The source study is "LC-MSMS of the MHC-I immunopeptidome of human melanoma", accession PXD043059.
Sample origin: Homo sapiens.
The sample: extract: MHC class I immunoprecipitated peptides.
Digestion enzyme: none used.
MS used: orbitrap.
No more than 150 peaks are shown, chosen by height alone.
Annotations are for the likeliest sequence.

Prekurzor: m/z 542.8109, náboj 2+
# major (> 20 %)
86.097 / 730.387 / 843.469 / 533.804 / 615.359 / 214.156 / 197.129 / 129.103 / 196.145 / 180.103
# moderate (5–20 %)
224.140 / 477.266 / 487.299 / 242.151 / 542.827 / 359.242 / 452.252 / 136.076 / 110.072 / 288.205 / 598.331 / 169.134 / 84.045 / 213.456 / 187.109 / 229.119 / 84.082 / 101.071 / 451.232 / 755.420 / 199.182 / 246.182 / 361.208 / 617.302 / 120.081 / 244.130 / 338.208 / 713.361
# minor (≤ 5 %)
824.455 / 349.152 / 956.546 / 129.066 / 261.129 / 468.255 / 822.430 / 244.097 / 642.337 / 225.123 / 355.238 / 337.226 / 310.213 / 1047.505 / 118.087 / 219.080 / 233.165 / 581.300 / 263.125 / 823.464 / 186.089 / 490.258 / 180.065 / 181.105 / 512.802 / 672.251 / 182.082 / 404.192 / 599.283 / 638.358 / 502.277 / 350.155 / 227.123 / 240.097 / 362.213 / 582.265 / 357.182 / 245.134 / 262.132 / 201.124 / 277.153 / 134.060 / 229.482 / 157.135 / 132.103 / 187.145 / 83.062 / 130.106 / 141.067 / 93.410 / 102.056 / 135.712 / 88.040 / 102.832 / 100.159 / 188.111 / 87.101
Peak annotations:
132.10 y1
288.21 y2
359.24 y3
487.30 y4
615.36 y5
730.39 y6
843.47 y7
956.55 y8
242.15 b2
355.24 b3
598.33 b5
477.27 b8^2
713.36 y6-17
357.18 y6-17^2
224.14 b2-18
225.12 b2-17
337.23 b3-18
338.21 b3-17
452.25 b4-18
581.30 b5-17
468.26 b8-18^2
101.07 a1
214.16 a2
533.80 parent-18^2
201.12 internal ID-28
229.12 internal ID
84.05 Q-17 immonium
86.10 L/I immonium
88.04 D immonium
87.10 L/I immonium M+1
Rank 1: QLIDQQARL, 99%
PTMs: none | Chemical formula: C46H81N15O15 | Monoisotopic mass: 1083.6037 Da | Bond coverage: 8 of 8 | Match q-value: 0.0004 | Measured neutral mass: 1083.607 Da